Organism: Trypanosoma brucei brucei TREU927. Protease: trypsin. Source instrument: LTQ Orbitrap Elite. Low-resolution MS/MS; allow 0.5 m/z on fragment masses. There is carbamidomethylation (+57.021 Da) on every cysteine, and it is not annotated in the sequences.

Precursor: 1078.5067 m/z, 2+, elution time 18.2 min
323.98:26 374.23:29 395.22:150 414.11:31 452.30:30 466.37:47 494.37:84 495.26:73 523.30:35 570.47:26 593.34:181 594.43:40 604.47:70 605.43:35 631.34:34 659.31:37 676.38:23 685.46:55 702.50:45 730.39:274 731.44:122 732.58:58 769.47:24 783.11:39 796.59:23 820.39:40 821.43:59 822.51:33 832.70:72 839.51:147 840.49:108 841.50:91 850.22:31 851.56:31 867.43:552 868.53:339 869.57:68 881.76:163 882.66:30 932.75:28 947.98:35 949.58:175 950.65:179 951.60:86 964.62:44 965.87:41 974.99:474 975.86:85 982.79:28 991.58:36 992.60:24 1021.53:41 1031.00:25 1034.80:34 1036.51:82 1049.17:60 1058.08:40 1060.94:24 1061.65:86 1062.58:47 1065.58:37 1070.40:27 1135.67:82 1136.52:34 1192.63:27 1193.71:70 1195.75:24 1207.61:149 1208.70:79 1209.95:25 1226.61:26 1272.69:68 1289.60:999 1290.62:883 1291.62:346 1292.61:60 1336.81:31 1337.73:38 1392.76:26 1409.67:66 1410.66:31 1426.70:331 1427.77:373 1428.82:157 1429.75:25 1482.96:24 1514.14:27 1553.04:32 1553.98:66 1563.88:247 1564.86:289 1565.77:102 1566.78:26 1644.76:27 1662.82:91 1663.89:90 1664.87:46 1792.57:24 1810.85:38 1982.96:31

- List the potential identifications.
  AHWVVHHPGADESEWATAR
Chance of being right: 99%
Lower-ranked matches: none

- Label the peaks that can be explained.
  [(820.39, "y7"), (949.58, "y8"), (1135.67, "y10"), (1192.63, "y11"), (1289.60, "y12"), (1426.70, "y13"), (1563.88, "y14"), (1662.82, "y15"), (881.76, "y16^2"), (395.22, "b3"), (494.37, "b4"), (593.34, "b5"), (730.39, "b6"), (867.43, "b7"), (964.62, "b8"), (1021.53, "b9"), (1207.61, "b11"), (1409.67, "y13-NH3"), (1644.76, "y15-H2O"), (466.37, "a4"), (702.50, "a6"), (839.51, "a7"), (594.43, "b5 isotope"), (731.44, "b6 isotope"), (868.53, "b7 isotope"), (1136.52, "y10 isotope"), (1208.70, "b11 isotope"), (1290.62, "y12 isotope"), (1410.66, "y13-NH3 isotope"), (1564.86, "y14 isotope"), (1663.89, "y15 isotope")]

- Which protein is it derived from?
  Uncharacterized protein (Tb07.13M20.300, Q57YB5), residues 915 to 933.